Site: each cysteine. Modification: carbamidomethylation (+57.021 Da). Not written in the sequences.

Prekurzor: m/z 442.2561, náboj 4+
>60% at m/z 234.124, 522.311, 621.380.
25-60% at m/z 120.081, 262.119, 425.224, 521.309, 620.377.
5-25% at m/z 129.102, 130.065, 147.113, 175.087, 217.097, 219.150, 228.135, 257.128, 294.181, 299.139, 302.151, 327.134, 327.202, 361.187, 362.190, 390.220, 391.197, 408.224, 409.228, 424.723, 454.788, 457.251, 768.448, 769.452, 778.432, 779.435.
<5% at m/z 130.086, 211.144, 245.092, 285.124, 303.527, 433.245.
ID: DVCKELLPLIKPQGR
Confidence: low
Close rivals: n/a
Observed mass: 1764.995 Da
Peak assignments: 303.527 [y8^3], 454.788 [y8^2], 457.251 [y4]
Likely also present: NFVINFK [z=2] - 147.113 [y1], 262.119 [b2], 294.181 [y2], 361.187 [b3], 408.224 [y3], 521.309 [y4], 620.377 [y5]

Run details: The sample derives from Mus musculus. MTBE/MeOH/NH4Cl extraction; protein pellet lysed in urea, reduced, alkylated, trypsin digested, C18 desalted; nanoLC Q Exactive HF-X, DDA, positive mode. The proteins were cleaved with trypsin. Fragmentation: HCD; instrument: Q Exactive HF-X.